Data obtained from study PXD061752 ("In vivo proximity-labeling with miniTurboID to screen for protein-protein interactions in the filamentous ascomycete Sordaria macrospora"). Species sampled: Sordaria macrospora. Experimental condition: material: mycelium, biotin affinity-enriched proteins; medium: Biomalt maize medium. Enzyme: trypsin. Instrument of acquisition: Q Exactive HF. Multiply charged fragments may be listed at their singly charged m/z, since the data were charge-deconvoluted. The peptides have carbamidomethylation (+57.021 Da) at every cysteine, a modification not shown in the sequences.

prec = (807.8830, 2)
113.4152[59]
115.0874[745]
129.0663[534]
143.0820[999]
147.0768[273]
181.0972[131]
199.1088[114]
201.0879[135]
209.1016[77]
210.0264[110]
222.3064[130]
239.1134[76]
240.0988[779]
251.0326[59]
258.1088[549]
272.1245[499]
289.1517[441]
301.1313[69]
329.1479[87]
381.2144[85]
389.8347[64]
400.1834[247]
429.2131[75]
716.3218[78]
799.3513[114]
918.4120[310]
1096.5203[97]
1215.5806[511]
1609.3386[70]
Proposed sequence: AAEQPTVTTGTETHAT 90%
Modifications: none | Elemental formula: C66H107N19O28 | Calculated mass: 1613.7533 Da | Mass error: -1.1 ppm | Matched intensity: 74% | Backbone bonds with an ion: 6 of 15 | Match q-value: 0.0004 | Neutral mass: 1613.751 Da | Termini: one end was not made by the enzyme | Order not fixed by the main ion series: P5-V7, G10-E12, T13-T16
Identified fragments:
- b(2), 143.0820
- internal EQ-H2O, 240.0988
- a(2), 115.0874
- internal EQ, 258.1088
- y(12), 1215.5806
- b(3), 272.1245
- y(9), 918.4120
- b(4), 400.1834
- internal AE, 201.0879
- internal PT-H2O, 181.0972
- y(8)-H2O, 799.3513
- internal PT, 199.1088
- internal AEQ, 329.1479
- y(7), 716.3218
- internal HA, 209.1016
- internal TH, 239.1134
- y(4), 429.2131